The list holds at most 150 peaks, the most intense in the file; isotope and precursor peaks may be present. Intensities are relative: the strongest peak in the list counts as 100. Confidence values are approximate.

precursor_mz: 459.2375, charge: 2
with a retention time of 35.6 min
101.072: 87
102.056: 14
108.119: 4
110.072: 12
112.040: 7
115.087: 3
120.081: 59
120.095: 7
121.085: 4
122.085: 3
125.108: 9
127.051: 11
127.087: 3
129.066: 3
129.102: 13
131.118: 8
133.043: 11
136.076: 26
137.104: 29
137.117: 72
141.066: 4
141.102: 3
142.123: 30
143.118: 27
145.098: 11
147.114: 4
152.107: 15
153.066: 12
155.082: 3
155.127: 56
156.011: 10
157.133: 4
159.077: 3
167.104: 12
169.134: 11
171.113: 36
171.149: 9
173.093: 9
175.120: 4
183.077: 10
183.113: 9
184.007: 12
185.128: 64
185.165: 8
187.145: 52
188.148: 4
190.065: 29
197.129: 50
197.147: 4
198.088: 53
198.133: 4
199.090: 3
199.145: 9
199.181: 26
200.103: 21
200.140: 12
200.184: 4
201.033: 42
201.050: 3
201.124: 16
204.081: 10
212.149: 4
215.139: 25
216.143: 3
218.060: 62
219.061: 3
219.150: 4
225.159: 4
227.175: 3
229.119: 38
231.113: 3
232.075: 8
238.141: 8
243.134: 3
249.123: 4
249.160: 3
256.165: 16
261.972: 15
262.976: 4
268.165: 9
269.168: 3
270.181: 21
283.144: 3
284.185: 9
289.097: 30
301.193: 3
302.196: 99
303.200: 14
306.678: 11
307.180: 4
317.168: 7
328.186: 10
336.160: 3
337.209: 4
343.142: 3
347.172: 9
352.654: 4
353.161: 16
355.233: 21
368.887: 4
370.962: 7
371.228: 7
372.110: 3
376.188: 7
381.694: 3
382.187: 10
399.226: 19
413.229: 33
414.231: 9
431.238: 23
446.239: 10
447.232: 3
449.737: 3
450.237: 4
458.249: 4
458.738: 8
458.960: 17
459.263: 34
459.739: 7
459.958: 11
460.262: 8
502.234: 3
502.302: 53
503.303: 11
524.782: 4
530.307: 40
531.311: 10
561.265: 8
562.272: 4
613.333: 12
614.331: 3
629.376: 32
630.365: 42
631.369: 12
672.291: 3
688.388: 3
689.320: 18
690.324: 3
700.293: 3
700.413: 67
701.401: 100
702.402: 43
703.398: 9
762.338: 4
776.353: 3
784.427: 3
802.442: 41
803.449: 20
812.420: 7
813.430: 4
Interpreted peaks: y1 +K[Label:13C(6)15N(2)] (155.127); y2 +F (302.196); y3 +E (431.238); y4 +V (530.307); y5 +V (629.376); y6 +A (700.413); b2 +GC[Carbamidomethyl] (218.060); b3 +A (289.097); y1-H2O (137.117); y2-H2O (284.185); y3-H2O (413.229); y5-NH3 2+ (306.678); a2 (190.065); int. AVV (270.181); int. VVE (328.186); int. VEF (376.188); int. AVVE (399.226); E immonium (102.056); F immonium (120.081); C(cam) immonium (133.043); F immonium M+1 (121.085); b2 M+1 (219.061); y2 M+1 (303.200); y5-NH3 2+ M+1 (307.180); y3-H2O M+1 (414.231); y4 M+1 (531.311)
Rank 1: GC[Carbamidomethyl]AVVEFK[Label:13C(6)15N(2)], firm, 99%
Modifications: carbamidomethylation on C2 and a heavy SILAC label on K8
Elemental formula: C34[13C]6H64N8[15N]2O12S
Share of listed intensity explained: 31%
Cleavages seen: 6 of 7
Neutral mass: 916.460 Da

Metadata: The sample: organism: Homo sapiens; hepatitis C virus; strain: Huh7.5; material: cell lysate streptavidin pull-down; extract: biotinylated proteins, streptavidin enrichment, in-gel trypsin digest. The digest was prepared with trypsin. The mass spectrometer used was Q Exactive, with HCD as the fragmentation method.